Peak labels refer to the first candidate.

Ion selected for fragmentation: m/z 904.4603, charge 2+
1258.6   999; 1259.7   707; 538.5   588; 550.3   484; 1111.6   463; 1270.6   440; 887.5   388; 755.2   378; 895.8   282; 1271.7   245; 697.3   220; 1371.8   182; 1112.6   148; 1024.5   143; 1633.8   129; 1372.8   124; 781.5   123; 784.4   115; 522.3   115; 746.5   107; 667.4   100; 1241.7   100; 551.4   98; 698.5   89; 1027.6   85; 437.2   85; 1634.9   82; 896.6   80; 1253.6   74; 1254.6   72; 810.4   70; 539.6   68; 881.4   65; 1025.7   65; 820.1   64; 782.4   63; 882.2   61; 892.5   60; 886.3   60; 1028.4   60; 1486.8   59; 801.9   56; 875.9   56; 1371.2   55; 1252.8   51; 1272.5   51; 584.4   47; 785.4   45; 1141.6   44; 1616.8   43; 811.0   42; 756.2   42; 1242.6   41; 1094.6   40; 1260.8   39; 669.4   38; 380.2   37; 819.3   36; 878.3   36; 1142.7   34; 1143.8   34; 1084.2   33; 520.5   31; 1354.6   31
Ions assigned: 538.5 y4; 667.4 y5; 781.5 y6; 1024.5 y8; 1111.6 y9; 1258.6 y10; 1371.8 y11; 755.2 y12++; 875.9 y14++; 437.2 b4; 550.3 b5; 697.3 b6; 784.4 b7; 1027.6 b9; 1141.6 b10; 1270.6 b11; 892.5 y7-H2O; 1094.6 y9-NH3; 1241.7 y10-NH3; 881.4 b8-NH3; 1253.6 b11-NH3; 522.3 a5; 669.4 a6; 895.8 precursor-H2O++; 539.6 y4 13C; 551.4 b5 13C; 698.5 b6 13C; 782.4 y6 13C; 785.4 b7 13C; 1025.7 y8 13C; 1028.4 b9 13C; 1112.6 y9 13C; 1142.7 b10 13C; 1254.6 b11-NH3 13C; 1259.7 y10 13C; 1271.7 b11 13C; 1372.8 y11 13C
Ranked matches:
#1 GIEHIFSNENEPLFR(+6.02) (confident)
Molecular formula: C75[13C]6H120N22O25; Theoretical neutral mass: 1806.8996 Da; Matched intensity: 80%; Backbone bonds with an ion: 9 of 14; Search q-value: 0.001; Protein match: E3 ubiquitin-protein ligase TOM1 (TOM1, Q03280); Location: 2113-2127; Taxon: Saccharomyces cerevisiae; Order not fixed by the main ion series: I2-E3, N8-E9, P12-R15

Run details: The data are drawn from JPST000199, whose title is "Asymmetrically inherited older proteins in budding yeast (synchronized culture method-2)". The sample was sourced from Saccharomyces cerevisiae. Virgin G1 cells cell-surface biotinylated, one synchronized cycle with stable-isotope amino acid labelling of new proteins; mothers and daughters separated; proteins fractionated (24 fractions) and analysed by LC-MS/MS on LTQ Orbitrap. Recorded for this sample: run type: fraction series; material: mother cells; time: one synchronized cell cycle from virgin G1 cells; fraction: 5. The protease used was trypsin. What were the spectra measured on? LTQ Orbitrap. Fragment masses are of low resolution, good to about 0.5 m/z.